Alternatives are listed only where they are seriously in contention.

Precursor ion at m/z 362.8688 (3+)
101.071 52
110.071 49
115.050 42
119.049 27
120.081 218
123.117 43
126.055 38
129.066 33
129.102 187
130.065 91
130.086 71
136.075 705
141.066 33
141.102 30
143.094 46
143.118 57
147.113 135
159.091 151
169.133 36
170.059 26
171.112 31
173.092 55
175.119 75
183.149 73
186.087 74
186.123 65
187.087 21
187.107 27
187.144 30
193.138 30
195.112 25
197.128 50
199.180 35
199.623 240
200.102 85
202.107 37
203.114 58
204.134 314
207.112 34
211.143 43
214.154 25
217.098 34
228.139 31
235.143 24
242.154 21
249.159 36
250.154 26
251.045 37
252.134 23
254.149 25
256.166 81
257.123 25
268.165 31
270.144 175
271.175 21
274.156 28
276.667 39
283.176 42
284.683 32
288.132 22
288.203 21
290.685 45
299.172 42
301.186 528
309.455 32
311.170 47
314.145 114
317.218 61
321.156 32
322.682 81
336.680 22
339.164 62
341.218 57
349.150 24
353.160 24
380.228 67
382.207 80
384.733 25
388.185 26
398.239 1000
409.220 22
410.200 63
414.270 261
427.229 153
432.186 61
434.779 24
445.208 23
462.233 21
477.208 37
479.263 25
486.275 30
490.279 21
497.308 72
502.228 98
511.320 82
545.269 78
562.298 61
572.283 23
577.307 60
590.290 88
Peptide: GGAQLYVPPGK
Reliability: very strong
Elemental formula: C50H79N13O14
Theoretical neutral mass: 1085.5869 Da
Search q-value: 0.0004
Precursor neutral mass: 1085.585 Da
Peaks accounted for:
147.113 → y1
204.134 → y2
301.186 → y3
398.239 → y4
199.623 → y4++
497.308 → y5
249.159 → y5++
115.050 → b2
186.087 → b3
314.145 → b4
427.229 → b5
590.290 → b6
129.102 → y1-H2O
130.086 → y1-NH3
186.123 → y2-H2O
187.107 → y2-NH3
283.176 → y3-H2O
380.228 → y4-H2O
409.220 → b5-H2O
410.200 → b5-NH3
572.283 → b6-H2O
562.298 → a6
129.066 → int(GA)
169.133 → int(VP-CO)
195.112 → int(PP)
197.128 → int(VP)
200.102 → int(AQ)
252.134 → int(PPG)
257.123 → int(GAQ)
101.071 → imm. Q
136.075 → imm. Y

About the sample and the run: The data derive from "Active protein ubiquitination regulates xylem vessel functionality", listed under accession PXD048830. This one is from Arabidopsis thaliana. Urea lysis, filter-aided trypsin digestion, K-ε-GG immunoaffinity enrichment of ubiquitinated peptides, label-free; EASY-nLC 1200 C18 115 min gradient, Q Exactive Plus, data-dependent TOP15. Experimental condition: material: seedling; treatment: dexamethasone (DEX); dose: 10 uM; time: 6 h; medium: Murashige and Skoog medium; extract: ubiquitin remnant (K-ε-GG) peptide immunoprecipitation. Proteolysis was carried out with trypsin. Fragment spectra were generated by HCD and measured on Q Exactive Plus.